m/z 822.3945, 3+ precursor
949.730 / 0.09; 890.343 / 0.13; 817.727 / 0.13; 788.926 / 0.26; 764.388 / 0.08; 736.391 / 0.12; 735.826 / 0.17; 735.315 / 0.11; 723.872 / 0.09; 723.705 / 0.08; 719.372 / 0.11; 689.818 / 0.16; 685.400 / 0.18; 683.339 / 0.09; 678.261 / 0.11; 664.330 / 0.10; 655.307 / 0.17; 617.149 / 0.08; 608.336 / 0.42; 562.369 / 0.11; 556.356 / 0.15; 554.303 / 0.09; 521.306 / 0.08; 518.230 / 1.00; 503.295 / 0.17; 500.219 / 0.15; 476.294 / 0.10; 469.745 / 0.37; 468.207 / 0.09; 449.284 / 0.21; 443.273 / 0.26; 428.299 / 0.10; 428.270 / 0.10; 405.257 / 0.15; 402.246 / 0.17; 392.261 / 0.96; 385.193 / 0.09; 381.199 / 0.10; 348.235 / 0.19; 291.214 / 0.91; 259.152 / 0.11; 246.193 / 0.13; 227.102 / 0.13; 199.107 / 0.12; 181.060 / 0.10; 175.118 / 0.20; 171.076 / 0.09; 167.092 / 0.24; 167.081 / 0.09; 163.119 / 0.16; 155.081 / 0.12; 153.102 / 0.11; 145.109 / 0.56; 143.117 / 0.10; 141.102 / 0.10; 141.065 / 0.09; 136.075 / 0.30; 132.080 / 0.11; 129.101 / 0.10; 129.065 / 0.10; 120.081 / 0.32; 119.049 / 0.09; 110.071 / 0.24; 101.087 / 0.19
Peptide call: (itraq4)-NGSDC(cam)PDK(itraq4)FC(cam)LFQSETK(itraq4) [almost certain]
Mass error: -4.5 ppm; Share of listed intensity explained: 45%; Backbone bonds with an ion: 11 of 16; Source protein: Lactotransferrin (LTF, P02788); Species: Homo sapiens
Peak assignments:
imm. F	120.081
whole tag	145.109
b_1	259.152
y_1	291.214
b_3-H2O	385.193
y_2	392.261
b_4-H2O	500.219
y_3-H2O	503.295
b_4	518.230
y_3	521.306
y_4	608.336
b_9++	655.307
b_5	678.261
y_5-NH3	719.372
b_10++	735.315
y_5	736.391
b_7	890.343

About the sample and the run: Species sampled: Homo sapiens. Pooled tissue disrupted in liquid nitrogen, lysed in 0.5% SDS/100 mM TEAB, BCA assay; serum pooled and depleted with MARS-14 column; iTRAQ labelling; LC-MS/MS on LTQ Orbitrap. The sample: material: brain vessel tissue; groups in itraq mix: control and three intracranial aneurysm subgroups (pooled). Protease for the digest: trypsin. Fragment spectra were generated by HCD and measured on LTQ Orbitrap.